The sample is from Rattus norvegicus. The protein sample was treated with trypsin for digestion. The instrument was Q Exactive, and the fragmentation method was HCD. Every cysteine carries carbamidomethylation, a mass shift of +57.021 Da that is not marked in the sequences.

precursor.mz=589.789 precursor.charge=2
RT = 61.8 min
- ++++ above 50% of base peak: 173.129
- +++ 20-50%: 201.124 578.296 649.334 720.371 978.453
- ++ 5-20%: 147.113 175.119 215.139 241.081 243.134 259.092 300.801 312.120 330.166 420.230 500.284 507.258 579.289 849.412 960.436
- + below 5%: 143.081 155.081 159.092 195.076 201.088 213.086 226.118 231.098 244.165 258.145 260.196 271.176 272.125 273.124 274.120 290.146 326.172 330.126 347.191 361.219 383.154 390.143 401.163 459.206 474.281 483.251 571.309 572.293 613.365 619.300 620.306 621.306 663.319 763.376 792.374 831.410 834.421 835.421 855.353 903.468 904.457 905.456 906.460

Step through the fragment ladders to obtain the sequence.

The precursor ion at m/z 589.789 carries charge 2+, so its neutral mass is 1177.563 Da.

From a start of water plus a proton (19.018), the y ions read from the C-terminal end:
y1 147.113: +128.095 = K
y2 260.196: +113.083 = L/I
y3 420.230: +160.034 = C(+57.02)
y4 507.258: +87.028 = S
y5 578.296: +71.038 = A
y6 649.334: +71.038 = A
y7 720.371: +71.037 = A
y8 849.412: +129.041 = E
y9 978.453: +129.041 = E
Interval from the last y ion to the full peptide (MH+): 200.12 = a gap that fits L/I + S, or T + V (order open)

The b series goes from the N-terminus, and its starting value is a proton (1.007):
b2 201.124: +200.117 = a gap that fits L/I + S, or T + V (order open)
b3 330.166: +129.042 = E
b4 459.206: +129.040 = E

Partial sequence: (200.117 Da)EEAAASCLK. I and L are not distinguished.

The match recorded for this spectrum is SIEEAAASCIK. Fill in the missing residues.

200.117 Da is SI, whose residues add up to 200.116.
Total: 1177.565 Da calculated, 1177.563 Da from the precursor.

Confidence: near certain
Assignments: int(AA) = 143.081 | y1 = 147.113 | a2 = 173.129 | int(EA) = 201.088 | b2 = 201.124 | int(IE-CO) = 215.139 | int(EE-CO) = 231.098 | int(EE-H2O) = 241.081 | int(IE) = 243.134 | int(EE) = 259.092 | y2 = 260.196 | int(EAA) = 272.125 | int(CI) = 274.120 | int(EEA-H2O) = 312.120 | int(EEA) = 330.126 | b3 = 330.166 | int(AASC) = 390.143 | int(EEAA) = 401.163 | y3 = 420.230 | b4 = 459.206 | y4 = 507.258 | y5 = 578.296 | y6 = 649.334 | y7 = 720.371 | y8-H2O = 831.410 | y8 = 849.412 | y9-H2O = 960.436 | y9 = 978.453